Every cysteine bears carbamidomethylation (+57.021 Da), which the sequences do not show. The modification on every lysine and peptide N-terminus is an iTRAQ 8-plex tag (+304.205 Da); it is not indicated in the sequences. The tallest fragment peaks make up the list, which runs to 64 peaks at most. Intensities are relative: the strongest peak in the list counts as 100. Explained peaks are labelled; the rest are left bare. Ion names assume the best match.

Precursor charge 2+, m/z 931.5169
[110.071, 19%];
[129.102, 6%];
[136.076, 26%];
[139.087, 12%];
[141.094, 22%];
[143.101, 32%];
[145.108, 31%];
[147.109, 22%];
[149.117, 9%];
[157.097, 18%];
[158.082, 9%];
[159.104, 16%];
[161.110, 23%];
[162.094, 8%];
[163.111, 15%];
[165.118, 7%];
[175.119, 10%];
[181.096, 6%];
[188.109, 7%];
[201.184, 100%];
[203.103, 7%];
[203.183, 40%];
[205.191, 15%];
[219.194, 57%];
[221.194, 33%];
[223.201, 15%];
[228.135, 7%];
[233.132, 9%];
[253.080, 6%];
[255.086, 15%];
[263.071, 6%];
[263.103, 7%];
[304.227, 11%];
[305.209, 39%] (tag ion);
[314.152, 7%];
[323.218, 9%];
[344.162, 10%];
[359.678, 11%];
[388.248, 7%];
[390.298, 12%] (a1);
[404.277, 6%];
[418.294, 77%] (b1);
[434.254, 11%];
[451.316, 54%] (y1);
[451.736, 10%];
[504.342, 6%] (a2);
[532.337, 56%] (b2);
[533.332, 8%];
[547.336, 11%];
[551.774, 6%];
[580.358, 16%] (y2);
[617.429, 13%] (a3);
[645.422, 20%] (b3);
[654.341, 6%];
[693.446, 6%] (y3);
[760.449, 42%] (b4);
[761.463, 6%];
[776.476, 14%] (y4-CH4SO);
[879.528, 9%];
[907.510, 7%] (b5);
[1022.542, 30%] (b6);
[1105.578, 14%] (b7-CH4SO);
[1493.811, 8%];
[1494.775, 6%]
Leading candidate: INIDFDM[+15.9949]IEK
Assignment confidence: very high
PTMs: oxidation on M7 | Monoisotopic mass: 1861.0117 Da | Error: +4.1 ppm | Explained intensity: 35% | Backbone bonds with an ion: 9 of 9 | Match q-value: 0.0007 | Protein's organism: Phaeodactylum tricornutum | Precursor neutral mass: 1861.019 Da | Stretches of unproven order: none

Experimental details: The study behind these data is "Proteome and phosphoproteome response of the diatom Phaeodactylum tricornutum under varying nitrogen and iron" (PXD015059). The origin of the sample is Phaeodactylum tricornutum. Experimental condition: material: cells. The protease used was trypsin. Instrument | LTQ Orbitrap Velos.